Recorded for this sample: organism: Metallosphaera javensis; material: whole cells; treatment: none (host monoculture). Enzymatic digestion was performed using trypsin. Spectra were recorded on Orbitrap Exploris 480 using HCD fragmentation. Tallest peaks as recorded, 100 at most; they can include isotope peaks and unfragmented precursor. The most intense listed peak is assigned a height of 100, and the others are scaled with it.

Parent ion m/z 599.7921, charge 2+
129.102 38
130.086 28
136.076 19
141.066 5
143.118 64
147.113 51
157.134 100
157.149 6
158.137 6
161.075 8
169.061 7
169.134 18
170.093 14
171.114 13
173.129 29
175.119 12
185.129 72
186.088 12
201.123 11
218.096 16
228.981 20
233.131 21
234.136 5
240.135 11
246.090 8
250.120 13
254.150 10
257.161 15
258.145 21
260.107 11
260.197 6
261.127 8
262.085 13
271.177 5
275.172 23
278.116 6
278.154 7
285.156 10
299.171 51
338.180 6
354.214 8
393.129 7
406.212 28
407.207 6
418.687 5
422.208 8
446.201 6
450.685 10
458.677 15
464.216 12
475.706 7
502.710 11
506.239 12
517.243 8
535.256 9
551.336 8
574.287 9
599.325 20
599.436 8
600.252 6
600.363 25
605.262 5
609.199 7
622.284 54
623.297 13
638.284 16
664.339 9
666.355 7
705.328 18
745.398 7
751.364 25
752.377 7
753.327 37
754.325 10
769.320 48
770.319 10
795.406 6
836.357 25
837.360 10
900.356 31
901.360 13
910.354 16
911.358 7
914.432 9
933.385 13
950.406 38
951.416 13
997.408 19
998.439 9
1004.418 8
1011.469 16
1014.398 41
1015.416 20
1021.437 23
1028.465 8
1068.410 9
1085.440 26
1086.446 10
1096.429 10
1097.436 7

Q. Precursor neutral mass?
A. 1197.570 Da; that is (m/z − 1.00728) times 2.

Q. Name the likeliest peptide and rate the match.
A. GINYSTVGEMK (confidence 0.99)

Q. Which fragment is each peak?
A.
m/z 147.113: y1
m/z 278.154: y2
m/z 464.216: y4
m/z 664.339: y6
m/z 751.364: y7
m/z 914.432: y8
m/z 1028.465: y9
m/z 171.114: b2
m/z 285.156: b3
m/z 535.256: b5
m/z 129.102: y1-18
m/z 130.086: y1-17
m/z 261.127: y2-17
m/z 446.201: y4-18
m/z 517.243: b5-18
m/z 143.118: a2
m/z 257.161: a3
m/z 136.076: Imm-Y
Looks chimeric with: LANM[+15.9949]MSEMQK/2 at m/z 599.77, with b2 185.129, y2 275.172, b3 299.171, y3 406.212, y5 622.284, y6 753.327, y9 1085.440